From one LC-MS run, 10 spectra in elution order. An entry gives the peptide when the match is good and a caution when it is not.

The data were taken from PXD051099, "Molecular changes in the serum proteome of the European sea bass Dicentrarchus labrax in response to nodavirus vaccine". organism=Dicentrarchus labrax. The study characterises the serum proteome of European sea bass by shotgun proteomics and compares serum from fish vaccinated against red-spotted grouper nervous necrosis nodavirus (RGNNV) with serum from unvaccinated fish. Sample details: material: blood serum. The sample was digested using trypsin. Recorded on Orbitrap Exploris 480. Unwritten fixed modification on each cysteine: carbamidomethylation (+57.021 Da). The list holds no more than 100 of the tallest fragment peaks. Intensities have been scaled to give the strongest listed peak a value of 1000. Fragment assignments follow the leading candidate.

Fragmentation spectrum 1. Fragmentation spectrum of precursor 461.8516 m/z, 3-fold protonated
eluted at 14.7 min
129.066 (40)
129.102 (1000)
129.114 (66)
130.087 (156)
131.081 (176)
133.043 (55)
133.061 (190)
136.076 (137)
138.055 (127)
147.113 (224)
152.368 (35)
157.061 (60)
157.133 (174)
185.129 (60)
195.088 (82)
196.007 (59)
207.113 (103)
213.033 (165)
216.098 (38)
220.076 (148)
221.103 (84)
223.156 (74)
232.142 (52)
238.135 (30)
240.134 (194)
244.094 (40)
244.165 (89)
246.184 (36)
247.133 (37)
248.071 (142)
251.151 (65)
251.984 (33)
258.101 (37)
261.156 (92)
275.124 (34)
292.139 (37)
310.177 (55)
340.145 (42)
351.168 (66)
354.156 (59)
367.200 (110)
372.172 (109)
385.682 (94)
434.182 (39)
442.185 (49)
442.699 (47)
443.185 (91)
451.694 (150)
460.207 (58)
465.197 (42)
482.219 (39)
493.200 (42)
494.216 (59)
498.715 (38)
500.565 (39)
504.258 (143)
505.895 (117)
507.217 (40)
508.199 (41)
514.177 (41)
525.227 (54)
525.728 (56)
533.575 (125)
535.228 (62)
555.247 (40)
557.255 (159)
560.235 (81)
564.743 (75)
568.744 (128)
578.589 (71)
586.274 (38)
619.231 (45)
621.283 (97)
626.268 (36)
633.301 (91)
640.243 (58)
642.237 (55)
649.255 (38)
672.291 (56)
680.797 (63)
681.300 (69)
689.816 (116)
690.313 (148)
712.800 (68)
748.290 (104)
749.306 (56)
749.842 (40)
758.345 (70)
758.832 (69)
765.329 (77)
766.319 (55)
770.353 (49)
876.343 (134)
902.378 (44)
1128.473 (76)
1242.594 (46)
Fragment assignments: 133.061 y1 +N, 261.156 y2 +K, 131.081 y2^2, 902.378 y7, 451.694 y7^2, 525.227 y8^2 +F, 568.744 y9^2 +S, 248.071 b2 +SC, 619.231 b5 +SFH, 748.290 y6-NH3, 443.185 y7-NH3^2, 560.235 y9-NH3^2, 640.243 y10-NH3^2, 220.076 a2, 133.043 C(cam) immonium, 525.728 y8^2 iso1
First choice: SCSFHSCQQ[Deamidated]KN
Assignment confidence: 0.60
Could also be: SCSFHSCQ[Deamidated]QKN, 0.40

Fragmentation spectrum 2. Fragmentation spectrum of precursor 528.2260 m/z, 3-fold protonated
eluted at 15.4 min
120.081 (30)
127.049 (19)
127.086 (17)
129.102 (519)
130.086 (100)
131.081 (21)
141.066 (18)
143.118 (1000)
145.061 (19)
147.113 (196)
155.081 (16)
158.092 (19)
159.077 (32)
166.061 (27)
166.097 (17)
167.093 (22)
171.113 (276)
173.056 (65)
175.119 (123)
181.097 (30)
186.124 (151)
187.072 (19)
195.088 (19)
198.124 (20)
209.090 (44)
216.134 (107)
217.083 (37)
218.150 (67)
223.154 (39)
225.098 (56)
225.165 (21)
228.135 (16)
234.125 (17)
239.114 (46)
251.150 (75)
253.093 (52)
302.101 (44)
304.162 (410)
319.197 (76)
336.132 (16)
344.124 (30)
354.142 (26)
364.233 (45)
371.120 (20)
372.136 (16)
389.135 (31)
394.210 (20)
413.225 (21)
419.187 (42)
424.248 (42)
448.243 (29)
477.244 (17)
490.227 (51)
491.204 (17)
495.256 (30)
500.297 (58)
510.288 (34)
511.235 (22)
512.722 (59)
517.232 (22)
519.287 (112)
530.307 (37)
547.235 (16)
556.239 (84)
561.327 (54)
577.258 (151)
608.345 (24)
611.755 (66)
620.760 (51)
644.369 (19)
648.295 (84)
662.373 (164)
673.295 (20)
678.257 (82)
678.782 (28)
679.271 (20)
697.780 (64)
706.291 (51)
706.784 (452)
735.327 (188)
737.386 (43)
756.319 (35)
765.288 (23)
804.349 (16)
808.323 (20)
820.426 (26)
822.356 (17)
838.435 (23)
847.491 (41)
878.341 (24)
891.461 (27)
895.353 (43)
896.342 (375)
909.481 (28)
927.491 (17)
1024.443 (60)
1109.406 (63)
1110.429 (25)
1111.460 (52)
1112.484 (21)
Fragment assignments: none
First choice: no confident match

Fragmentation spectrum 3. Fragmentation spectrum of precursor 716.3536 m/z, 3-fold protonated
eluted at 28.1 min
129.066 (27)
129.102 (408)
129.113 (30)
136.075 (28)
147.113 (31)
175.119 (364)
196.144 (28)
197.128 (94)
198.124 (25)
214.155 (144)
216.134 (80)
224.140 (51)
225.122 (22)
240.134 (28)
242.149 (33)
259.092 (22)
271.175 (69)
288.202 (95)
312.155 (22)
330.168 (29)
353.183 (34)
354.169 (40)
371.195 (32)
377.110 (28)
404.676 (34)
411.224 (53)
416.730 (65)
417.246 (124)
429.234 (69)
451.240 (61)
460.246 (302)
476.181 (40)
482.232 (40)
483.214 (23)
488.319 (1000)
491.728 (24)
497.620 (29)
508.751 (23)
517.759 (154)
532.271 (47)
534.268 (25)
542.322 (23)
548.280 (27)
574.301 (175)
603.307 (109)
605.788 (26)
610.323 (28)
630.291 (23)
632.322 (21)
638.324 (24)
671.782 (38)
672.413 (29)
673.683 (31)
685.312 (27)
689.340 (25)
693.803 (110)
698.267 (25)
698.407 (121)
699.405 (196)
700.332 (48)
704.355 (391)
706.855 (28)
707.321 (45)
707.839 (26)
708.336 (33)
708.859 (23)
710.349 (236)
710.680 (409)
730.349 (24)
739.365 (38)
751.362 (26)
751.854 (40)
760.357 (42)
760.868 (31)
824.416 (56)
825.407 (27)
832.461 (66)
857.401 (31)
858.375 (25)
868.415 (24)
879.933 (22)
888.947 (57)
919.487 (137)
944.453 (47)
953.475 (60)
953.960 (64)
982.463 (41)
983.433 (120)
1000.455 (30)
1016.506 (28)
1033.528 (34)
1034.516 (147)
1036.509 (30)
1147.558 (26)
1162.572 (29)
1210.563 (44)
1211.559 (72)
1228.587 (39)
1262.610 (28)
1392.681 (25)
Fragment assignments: 175.119 y1 +R, 417.246 y3 +IE, 532.271 y4 +D, 603.307 y5 +A, 704.355 y6 +T, 832.461 y7 +K, 416.730 y7^2, 919.487 y8 +S, 460.246 y8^2, 1034.516 y9 +N[Deamidated], 517.759 y9^2, 574.301 y10^2 +L, 1262.610 y11 +D, 760.357 y13^2 +QE, 824.416 y14^2 +K, 888.947 y15^2 +E, 242.149 b2 +QL, 371.195 b3 +E, 1000.455 b8, 1228.587 b10 +LN[Deamidated], 451.240 y8-H2O^2, 1016.506 y9-H2O, 508.751 y9-H2O^2, 751.362 y13-H2O^2, 751.854 y13-NH3^2, 879.933 y15-H2O^2, 944.453 y16-H2O^2, 224.140 b2-H2O, 225.122 b2-NH3, 353.183 b3-H2O, 354.169 b3-NH3, 482.232 b4-H2O, 483.214 b4-NH3, 610.323 b5-H2O, 739.365 b6-NH3, 868.415 b7-NH3, 982.463 b8-H2O, 983.433 b8-NH3, 491.728 b8-H2O^2, 548.280 b9-H2O^2, 1210.563 b10-H2O, 1211.559 b10-NH3, 605.788 b10-H2O^2, 857.401 b15-NH3^2, 214.155 a2, 710.349 prec-H2O^3, 710.680 prec-NH3^3, 198.124 SK-H2O internal, 216.134 SK internal, 259.092 EE internal, 129.113 R immonium
First choice: QLEEKQEDLN[Deamidated]SKTADIER
Assignment confidence: 0.99
Could also be: none close
Calculated mass: 2146.0390 Da

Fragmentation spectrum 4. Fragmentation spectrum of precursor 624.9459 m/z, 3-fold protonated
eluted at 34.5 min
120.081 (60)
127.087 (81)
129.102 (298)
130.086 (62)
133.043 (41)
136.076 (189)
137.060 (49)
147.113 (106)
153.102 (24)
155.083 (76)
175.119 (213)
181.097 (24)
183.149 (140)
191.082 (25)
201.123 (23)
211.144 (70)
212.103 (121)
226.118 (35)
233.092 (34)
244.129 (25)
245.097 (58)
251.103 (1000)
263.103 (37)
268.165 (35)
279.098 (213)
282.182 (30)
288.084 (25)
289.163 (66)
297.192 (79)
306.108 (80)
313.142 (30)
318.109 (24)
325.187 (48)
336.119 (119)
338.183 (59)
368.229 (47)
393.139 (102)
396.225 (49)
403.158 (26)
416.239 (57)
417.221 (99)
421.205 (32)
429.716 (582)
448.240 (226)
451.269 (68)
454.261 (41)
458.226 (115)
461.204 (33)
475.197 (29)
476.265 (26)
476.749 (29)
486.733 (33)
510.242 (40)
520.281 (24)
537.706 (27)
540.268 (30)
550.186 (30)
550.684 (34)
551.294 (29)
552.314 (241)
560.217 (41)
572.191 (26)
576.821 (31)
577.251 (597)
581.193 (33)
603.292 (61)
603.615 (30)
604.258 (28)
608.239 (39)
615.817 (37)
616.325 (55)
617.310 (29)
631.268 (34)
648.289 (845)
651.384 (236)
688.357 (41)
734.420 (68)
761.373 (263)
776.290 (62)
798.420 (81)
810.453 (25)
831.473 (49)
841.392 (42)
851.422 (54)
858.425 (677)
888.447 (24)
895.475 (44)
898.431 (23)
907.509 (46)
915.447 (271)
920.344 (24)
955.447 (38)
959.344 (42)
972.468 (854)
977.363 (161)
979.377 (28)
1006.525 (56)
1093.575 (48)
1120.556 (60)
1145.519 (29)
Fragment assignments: 175.119 y1 +R, 338.183 y2 +Y, 451.269 y3 +L, 552.314 y4 +T, 651.384 y5 +V, 798.420 y6 +M[Oxidation], 895.475 y7 +P, 448.240 y7^2, 476.749 y8^2 +G, 244.129 b2 +KD, 475.197 b4 +AC, 776.290 b7 +EGD, 920.344 b9 +SG, 977.363 b10 +G, 537.706 b11^2 +P, 734.420 y6-CH4SO, 831.473 y7-CH4SO, 416.239 y7-CH4SO^2, 540.268 y10-NH3^2, 226.118 b2-H2O, 959.344 b10-H2O, 133.043 C(cam) immonium, 136.076 Y immonium
First choice: KDACEGDSGGPM[Oxidation]VTLYR picked at isotope +1
Assignment confidence: 0.99
Could also be: none close
Calculated mass: 1870.8189 Da

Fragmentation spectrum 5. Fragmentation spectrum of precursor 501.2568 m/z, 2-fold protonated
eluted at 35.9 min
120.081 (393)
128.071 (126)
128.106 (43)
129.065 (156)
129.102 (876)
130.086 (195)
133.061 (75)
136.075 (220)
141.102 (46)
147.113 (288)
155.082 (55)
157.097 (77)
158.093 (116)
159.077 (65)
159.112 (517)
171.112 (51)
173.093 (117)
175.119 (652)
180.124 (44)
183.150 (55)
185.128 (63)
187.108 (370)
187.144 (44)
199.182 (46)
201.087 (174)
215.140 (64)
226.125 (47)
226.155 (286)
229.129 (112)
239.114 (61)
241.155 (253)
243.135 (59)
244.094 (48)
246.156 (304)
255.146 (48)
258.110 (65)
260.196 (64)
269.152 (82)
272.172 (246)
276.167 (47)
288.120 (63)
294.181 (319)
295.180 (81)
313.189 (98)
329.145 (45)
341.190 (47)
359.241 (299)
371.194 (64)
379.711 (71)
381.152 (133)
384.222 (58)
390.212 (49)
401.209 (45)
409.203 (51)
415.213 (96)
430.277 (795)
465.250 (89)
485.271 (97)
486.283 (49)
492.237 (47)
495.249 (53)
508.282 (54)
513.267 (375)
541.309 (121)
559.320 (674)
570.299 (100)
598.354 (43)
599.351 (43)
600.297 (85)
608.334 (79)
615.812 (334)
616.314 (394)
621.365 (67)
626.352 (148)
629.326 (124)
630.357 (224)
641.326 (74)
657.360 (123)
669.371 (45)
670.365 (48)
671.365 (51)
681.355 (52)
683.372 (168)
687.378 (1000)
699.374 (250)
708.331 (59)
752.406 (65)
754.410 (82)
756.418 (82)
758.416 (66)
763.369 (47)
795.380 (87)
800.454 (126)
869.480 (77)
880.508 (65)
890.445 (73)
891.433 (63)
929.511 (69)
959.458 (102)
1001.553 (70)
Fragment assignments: 147.113 y1 +K, 294.181 y2 +F, 409.203 y3 +D, 508.282 y4 +V, 621.365 y5 +L, 758.416 y6 +H, 379.711 y6^2, 244.094 b2 +DQ, 381.152 b3 +H, 708.331 b6 +LVD, 129.102 y1-H2O, 130.086 y1-NH3, 371.194 y6-NH3^2, 120.081 F immonium
First choice: DQHLVDFK
Assignment confidence: 0.85
Could also be: none close
Calculated mass: 1000.4978 Da

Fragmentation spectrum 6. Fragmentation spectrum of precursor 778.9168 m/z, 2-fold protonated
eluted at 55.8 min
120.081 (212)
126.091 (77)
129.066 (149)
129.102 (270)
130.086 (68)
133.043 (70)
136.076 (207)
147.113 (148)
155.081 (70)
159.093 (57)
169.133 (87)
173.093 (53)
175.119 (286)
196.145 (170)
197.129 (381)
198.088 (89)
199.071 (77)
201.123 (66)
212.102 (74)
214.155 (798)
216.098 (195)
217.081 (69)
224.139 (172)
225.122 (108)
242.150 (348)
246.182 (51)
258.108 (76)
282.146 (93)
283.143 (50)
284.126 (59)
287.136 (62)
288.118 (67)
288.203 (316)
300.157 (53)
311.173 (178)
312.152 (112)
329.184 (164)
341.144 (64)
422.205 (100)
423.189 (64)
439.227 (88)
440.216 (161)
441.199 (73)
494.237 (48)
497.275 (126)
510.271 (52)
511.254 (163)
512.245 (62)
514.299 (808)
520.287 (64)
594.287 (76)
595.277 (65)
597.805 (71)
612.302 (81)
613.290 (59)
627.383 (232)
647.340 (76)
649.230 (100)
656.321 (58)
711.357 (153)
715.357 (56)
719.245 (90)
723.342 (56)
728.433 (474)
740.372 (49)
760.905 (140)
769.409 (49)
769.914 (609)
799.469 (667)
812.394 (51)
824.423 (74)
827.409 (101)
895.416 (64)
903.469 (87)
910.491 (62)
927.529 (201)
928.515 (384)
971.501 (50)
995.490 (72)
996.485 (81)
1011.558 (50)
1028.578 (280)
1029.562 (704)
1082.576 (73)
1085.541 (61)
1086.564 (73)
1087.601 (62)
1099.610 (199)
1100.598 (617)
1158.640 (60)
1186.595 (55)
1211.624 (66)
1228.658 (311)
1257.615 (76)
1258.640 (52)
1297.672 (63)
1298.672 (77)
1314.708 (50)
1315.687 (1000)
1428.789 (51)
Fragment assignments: 175.119 y1 +R, 288.203 y2 +L, 514.299 y4 +PE, 627.383 y5 +L, 728.433 y6 +T, 799.469 y7 +A, 928.515 y8 +Q[Deamidated], 1029.562 y9 +T, 1100.598 y10 +A, 1228.658 y11 +Q, 1315.687 y12 +S, 1428.789 y13 +L, 242.150 b2 +QL, 329.184 b3 +S, 497.275 y4-NH3, 910.491 y8-H2O, 1011.558 y9-H2O, 1082.576 y10-H2O, 1211.624 y11-NH3, 1297.672 y12-H2O, 1298.672 y12-NH3, 224.139 b2-H2O, 225.122 b2-NH3, 311.173 b3-H2O, 312.152 b3-NH3, 439.227 b4-H2O, 440.216 b4-NH3, 510.271 b5-H2O, 511.254 b5-NH3, 612.302 b6-NH3, 214.155 a2, 769.914 prec-H2O^2, 155.081 AT-H2O internal, 173.093 AT internal, 198.088 SQ-H2O internal, 201.123 LS internal, 216.098 SQ internal, 287.136 SQA internal
First choice: QLSQATQ[Deamidated]ATLPELR
Assignment confidence: 0.80
Could also be: QLSQ[Deamidated]ATQATLPELR, 0.15

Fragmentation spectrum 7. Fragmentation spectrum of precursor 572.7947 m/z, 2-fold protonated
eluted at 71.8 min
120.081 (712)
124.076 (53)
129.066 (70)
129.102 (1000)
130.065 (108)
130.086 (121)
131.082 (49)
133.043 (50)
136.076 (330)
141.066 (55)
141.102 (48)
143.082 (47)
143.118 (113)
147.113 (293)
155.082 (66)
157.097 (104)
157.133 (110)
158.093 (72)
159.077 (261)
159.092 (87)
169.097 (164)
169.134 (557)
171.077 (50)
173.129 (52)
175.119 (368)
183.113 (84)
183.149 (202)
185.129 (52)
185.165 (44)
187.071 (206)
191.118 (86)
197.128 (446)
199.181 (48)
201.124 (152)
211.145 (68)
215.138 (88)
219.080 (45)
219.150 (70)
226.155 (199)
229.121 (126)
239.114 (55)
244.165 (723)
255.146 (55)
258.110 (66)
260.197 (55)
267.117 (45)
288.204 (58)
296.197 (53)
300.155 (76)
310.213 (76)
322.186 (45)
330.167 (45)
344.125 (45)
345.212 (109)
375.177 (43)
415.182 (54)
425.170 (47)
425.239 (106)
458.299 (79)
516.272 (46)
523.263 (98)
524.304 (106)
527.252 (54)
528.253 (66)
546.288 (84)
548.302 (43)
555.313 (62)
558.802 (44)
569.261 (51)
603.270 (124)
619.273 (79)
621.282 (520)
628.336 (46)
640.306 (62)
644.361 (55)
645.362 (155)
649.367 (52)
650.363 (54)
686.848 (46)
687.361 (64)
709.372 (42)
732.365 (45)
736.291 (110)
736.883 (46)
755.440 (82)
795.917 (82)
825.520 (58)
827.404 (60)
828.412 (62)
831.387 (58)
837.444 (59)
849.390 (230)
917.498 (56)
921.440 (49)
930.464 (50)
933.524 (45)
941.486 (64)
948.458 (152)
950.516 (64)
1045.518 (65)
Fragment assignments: 175.119 y1 +R, 621.282 y4 +PM[Oxidation]W[Oxidation], 849.390 y6 +LD, 948.458 y7 +V, 1045.518 y8 +P, 523.263 y8^2, 197.128 b2 +VP, 296.197 b3 +V, 524.304 b5 +LD, 158.093 y1-NH3, 603.270 y4-H2O, 831.387 y6-H2O, 169.134 a2, 310.213 PVL internal, 425.239 PVLD internal, 159.092 W immonium
First choice: VPVLDPM[Oxidation]W[Oxidation]R
Assignment confidence: 0.45
Could also be: none close

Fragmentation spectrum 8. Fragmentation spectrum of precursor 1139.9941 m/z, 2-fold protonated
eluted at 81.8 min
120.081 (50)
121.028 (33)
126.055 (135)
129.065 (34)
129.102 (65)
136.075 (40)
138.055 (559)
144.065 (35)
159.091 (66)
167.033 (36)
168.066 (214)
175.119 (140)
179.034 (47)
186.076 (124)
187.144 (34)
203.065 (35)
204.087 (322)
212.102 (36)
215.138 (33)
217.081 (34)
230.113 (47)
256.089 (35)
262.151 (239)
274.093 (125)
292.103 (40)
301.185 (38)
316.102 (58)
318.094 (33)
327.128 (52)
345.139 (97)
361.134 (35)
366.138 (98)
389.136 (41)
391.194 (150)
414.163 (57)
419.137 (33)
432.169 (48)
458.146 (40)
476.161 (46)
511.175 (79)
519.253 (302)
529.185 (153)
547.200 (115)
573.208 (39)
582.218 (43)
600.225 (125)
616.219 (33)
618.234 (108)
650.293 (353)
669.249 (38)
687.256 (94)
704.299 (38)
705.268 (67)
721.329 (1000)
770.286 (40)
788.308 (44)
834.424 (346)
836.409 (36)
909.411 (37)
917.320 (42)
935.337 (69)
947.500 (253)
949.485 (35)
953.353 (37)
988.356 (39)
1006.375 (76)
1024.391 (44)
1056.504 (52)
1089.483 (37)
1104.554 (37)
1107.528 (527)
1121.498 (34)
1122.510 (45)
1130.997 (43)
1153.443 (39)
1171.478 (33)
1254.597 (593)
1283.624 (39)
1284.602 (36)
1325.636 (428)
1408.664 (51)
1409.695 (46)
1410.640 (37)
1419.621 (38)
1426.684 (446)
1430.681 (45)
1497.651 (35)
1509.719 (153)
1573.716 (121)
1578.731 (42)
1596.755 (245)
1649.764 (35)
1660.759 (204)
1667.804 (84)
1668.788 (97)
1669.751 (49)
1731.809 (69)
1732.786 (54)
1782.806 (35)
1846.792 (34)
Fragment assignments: 175.119 y1 +R, 262.151 y2 +S, 391.194 y3 +E, 519.253 y4 +Q, 650.293 y5 +M, 721.329 y6 +A, 947.500 y8 +LI, 1107.528 y9 +C, 1254.597 y10 +F, 1325.636 y11 +A, 1426.684 y12 +T, 1573.716 y13 +M[Oxidation], 1660.759 y14 +S, 129.065 b2 +AG, 230.113 b3 +T, 345.139 b4 +D, 432.169 b5 +S, 547.200 b6 +D, 618.234 b7 +A, 705.268 b8 +S, 953.353 b10 +M[Oxidation]T, 1024.391 b11 +A, 704.299 y6-NH3, 1408.664 y12-H2O, 1509.719 y13-CH4SO, 1596.755 y14-CH4SO, 1782.806 y16-CH4SO, 212.102 b3-H2O, 327.128 b4-H2O, 414.163 b5-H2O, 529.185 b6-H2O, 600.225 b7-H2O, 687.256 b8-H2O, 788.308 b9-CH4SO, 935.337 b10-H2O, 1006.375 b11-H2O, 1153.443 b12-H2O, 203.065 DS internal, 217.081 TD internal, 318.094 DSD internal, 361.134 GTDS internal, 120.081 F immonium
First choice: AGTDSDASM[Oxidation]TAFCLIAMQESR picked at isotope +1
Assignment confidence: 0.99
Could also be: none close
Calculated mass: 2276.9712 Da

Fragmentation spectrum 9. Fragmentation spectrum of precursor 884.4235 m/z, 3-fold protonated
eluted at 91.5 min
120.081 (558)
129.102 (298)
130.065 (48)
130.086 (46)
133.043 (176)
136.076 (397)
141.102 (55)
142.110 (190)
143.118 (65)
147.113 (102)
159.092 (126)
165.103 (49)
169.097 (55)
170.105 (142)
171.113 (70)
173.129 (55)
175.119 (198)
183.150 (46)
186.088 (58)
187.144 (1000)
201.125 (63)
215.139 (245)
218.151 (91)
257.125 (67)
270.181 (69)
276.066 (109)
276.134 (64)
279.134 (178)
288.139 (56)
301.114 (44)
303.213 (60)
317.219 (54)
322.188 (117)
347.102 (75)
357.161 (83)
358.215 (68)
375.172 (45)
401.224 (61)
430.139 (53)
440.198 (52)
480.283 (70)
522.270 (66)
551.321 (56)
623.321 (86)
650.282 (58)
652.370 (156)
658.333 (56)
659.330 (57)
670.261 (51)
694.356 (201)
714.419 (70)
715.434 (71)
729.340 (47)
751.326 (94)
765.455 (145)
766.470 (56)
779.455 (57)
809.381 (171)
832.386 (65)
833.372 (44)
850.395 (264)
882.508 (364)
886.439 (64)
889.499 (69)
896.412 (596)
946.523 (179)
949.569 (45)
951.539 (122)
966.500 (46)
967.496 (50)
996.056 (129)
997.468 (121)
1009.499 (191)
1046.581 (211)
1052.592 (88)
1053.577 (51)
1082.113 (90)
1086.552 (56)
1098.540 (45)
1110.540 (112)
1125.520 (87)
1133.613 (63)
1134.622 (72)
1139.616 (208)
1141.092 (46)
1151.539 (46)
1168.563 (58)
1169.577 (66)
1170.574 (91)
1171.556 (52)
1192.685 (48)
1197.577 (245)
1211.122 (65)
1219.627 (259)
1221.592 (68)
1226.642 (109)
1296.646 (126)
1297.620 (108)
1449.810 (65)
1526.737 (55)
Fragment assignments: 147.113 y1 +K, 218.151 y2 +A, 317.219 y3 +V, 480.283 y4 +Y, 551.321 y5 +A, 652.370 y6 +T, 765.455 y7 +L, 951.539 y8 +W, 1052.592 y9 +T, 1139.616 y10 +S, 1226.642 y11 +S, 1526.737 y14 +GDQ, 650.282 b6, 751.326 b7 +T, 850.395 b8 +V, 997.468 b9 +F, 1125.520 b10 +Q, 129.102 y1-H2O, 130.086 y1-NH3, 201.125 y2-NH3, 832.386 b8-H2O, 833.372 b8-NH3, 301.114 QGD internal, 120.081 F immonium, 136.076 Y immonium, 159.092 W immonium
First choice: KN[Deamidated]DGSFTVFQGDQSSTWLTAYVAK
Assignment confidence: 0.95
Could also be: none close
Calculated mass: 2650.2551 Da

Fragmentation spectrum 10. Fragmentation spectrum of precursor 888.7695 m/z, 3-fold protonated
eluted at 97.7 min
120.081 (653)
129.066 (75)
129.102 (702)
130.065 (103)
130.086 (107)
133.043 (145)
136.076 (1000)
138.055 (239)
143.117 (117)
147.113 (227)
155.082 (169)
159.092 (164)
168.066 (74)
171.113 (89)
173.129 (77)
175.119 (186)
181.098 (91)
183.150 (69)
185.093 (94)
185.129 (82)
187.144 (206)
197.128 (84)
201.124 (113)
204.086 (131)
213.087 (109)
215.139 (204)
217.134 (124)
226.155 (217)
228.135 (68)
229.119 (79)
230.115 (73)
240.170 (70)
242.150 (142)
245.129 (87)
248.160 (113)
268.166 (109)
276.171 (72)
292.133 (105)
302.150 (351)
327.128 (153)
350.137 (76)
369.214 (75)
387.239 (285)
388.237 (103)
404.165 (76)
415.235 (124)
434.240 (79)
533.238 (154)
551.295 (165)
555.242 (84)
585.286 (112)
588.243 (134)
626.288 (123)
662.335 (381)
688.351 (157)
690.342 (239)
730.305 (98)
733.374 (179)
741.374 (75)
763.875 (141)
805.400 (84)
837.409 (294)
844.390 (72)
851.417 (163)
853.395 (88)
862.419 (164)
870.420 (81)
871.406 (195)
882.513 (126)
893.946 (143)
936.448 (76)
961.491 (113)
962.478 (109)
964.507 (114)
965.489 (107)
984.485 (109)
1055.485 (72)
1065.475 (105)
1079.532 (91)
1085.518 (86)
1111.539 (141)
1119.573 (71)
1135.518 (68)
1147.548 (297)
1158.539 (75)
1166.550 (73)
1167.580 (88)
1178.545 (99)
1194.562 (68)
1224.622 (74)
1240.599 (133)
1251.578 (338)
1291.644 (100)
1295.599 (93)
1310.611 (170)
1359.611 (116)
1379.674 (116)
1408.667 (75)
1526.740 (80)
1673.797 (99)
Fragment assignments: 147.113 y1 +K, 248.160 y2 +T, 434.240 y3 +W, 662.335 y5 +PM, 733.374 y6 +A, 862.419 y7 +E, 961.491 y8 +V, 1147.548 y10 +GE, 1310.611 y11 +Y, 588.243 b6, 871.406 b9 +PSV, 984.485 b10 +L, 1240.599 b13 +QGA, 129.102 y1-H2O, 130.086 y1-NH3, 844.390 y7-H2O, 853.395 b9-H2O, 215.139 a2, 242.150 GAL internal, 350.137 YGE internal, 133.043 C(cam) immonium, 136.076 Y immonium, 159.092 W immonium
First choice: ELGCGAPSVLQGALYGEVEAPMWTK picked at isotope +1
Assignment confidence: 0.99
Could also be: none close
Calculated mass: 2662.2771 Da